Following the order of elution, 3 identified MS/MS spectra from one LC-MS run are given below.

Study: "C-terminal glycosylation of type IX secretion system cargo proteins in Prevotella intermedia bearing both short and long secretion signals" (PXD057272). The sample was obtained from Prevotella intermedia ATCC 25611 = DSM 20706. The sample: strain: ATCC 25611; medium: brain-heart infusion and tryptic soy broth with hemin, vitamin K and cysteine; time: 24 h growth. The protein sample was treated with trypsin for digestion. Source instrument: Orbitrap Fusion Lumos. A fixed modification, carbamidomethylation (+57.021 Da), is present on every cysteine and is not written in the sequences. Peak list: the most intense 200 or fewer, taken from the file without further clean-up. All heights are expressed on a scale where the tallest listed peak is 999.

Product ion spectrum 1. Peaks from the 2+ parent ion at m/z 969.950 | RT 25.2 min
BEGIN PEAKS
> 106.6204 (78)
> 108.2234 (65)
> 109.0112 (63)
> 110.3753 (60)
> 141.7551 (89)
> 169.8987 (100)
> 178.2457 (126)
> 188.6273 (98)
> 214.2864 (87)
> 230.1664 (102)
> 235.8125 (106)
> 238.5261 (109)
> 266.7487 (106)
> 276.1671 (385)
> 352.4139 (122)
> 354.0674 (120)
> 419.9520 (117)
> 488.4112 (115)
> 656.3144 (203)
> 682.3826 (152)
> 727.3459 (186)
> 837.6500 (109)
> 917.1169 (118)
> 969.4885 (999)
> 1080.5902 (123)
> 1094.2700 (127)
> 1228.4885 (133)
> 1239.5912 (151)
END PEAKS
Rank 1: DDLIDQNQQAAAHQDTR, very likely, 90%
Stretches of unproven order: D1-Q6, N7-A11, H13-D15, T16-R17
Interpreted peaks:
m/z 276.1671: y2
m/z 656.3144: y5
m/z 727.3459: y6
m/z 1239.5912: y11

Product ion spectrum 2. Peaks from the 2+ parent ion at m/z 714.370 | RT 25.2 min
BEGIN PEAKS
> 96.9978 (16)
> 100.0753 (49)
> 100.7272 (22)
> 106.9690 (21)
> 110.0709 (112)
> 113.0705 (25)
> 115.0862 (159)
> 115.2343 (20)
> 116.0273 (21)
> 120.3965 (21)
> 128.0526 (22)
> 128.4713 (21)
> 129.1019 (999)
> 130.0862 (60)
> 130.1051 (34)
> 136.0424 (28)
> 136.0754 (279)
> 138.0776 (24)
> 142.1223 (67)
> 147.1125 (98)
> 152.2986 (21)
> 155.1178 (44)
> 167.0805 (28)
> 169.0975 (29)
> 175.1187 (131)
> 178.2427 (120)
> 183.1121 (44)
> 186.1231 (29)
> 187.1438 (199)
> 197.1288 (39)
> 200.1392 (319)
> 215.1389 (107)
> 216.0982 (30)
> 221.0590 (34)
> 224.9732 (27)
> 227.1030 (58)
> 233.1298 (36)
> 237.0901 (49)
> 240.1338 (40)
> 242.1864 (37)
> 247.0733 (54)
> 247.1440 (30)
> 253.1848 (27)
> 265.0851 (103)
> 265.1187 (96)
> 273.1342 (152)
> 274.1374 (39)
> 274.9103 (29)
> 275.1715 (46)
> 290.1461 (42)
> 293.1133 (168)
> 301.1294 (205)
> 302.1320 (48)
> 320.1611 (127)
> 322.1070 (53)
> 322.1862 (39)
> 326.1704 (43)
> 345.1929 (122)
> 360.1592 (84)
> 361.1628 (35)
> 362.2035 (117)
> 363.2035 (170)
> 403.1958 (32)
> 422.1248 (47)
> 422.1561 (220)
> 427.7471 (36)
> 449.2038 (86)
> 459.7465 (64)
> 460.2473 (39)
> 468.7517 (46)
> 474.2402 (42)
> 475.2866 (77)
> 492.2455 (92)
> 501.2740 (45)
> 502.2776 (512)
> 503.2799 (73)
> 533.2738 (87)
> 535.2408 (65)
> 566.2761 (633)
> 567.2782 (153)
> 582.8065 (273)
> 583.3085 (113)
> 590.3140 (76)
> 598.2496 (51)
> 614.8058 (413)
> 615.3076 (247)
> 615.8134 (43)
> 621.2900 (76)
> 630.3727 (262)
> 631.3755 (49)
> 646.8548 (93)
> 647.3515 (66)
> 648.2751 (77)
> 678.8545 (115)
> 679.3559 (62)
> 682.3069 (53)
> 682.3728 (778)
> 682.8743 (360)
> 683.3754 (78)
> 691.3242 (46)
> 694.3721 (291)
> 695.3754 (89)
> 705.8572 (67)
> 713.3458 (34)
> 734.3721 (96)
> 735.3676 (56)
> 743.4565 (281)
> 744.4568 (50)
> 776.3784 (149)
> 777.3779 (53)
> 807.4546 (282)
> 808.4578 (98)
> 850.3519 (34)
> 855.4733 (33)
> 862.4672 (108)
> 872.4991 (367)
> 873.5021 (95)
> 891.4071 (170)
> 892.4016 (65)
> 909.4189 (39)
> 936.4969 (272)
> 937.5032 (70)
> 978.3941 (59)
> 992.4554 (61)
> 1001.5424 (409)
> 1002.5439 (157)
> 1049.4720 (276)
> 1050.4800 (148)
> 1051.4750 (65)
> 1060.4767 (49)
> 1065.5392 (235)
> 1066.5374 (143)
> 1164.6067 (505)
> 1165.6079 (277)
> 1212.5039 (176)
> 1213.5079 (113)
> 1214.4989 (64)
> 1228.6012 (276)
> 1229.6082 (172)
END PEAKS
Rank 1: AKYEELKPM(+15.99)FR, near certain, 99%
Stretches of unproven order: P8-M9
Interpreted peaks:
m/z 136.0754: Imm-Y
m/z 175.1187: y1
m/z 183.1121: b2-NH3
m/z 200.1392: b2
m/z 322.1862: y2
m/z 345.1929: b3-H2O
m/z 363.2035: b3
m/z 422.1561: internal-YEE
m/z 459.7465: y7-H2O²⁺
m/z 460.2473: y7-H2O²⁺+i
m/z 468.7517: y7²⁺
m/z 492.2455: b4
m/z 501.2740: y8-CH4SO²⁺
m/z 502.2776: y4-CH4SO
m/z 503.2799: y4-CH4SO+i
m/z 533.2738: y8²⁺
m/z 535.2408: internal-YEEL
m/z 566.2761: y4
m/z 567.2782: y4+i
m/z 582.8065: y9-CH4SO²⁺
m/z 583.3085: y9-CH4SO²⁺+i
m/z 614.8058: y9²⁺
m/z 615.3076: y9²⁺+i
m/z 615.8134: y9²⁺+2i
m/z 621.2900: b5
m/z 630.3727: y5-CH4SO
m/z 631.3755: y5-CH4SO+i
m/z 646.8548: y10-CH4SO²⁺
m/z 647.3515: y10-CH4SO²⁺+i
m/z 678.8545: y10²⁺
m/z 679.3559: y10²⁺+i
m/z 682.3728: precursor-CH4SO²⁺
m/z 682.8743: precursor-CH4SO²⁺+i
m/z 683.3754: precursor-CH4SO²⁺+2i
m/z 694.3721: y5
m/z 695.3754: y5+i
m/z 705.8572: precursor-NH3²⁺
m/z 734.3721: b6
m/z 743.4565: y6-CH4SO
m/z 744.4568: y6-CH4SO+i
m/z 807.4546: y6
m/z 808.4578: y6+i
m/z 862.4672: b7
m/z 872.4991: y7-CH4SO
m/z 873.5021: y7-CH4SO+i
m/z 936.4969: y7
m/z 937.5032: y7+i
m/z 1001.5424: y8-CH4SO
m/z 1002.5439: y8-CH4SO+i
m/z 1065.5392: y8
m/z 1066.5374: y8+i
m/z 1164.6067: y9-CH4SO
m/z 1165.6079: y9-CH4SO+i
m/z 1228.6012: y9
m/z 1229.6082: y9+i

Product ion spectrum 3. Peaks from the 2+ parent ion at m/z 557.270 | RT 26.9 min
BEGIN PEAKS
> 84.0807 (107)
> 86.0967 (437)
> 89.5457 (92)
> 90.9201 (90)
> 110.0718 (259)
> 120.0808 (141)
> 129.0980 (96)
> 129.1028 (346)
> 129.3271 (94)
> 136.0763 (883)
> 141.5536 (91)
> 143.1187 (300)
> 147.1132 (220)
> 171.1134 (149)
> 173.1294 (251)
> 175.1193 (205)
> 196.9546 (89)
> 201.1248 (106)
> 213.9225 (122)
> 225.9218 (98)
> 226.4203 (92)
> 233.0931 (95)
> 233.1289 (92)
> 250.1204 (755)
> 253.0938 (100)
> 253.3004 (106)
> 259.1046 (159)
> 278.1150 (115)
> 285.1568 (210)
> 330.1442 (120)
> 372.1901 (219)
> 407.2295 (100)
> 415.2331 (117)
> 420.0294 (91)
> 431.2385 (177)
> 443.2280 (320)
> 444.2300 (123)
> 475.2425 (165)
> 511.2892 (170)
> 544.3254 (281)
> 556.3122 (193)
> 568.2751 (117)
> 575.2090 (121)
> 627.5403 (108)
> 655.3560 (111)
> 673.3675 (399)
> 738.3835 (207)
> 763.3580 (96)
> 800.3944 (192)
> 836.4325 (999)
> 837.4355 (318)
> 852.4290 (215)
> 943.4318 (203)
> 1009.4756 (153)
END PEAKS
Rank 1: NYYELQQR, near certain, 99%
Stretches of unproven order: N1-Y2
Interpreted peaks:
m/z 86.0967: Imm-L/I
m/z 136.0763: Imm-Y
m/z 175.1193: y1
m/z 250.1204: a2
m/z 278.1150: b2
m/z 431.2385: y3
m/z 544.3254: y4
m/z 655.3560: y5-H2O
m/z 673.3675: y5
m/z 836.4325: y6
m/z 837.4355: y6+i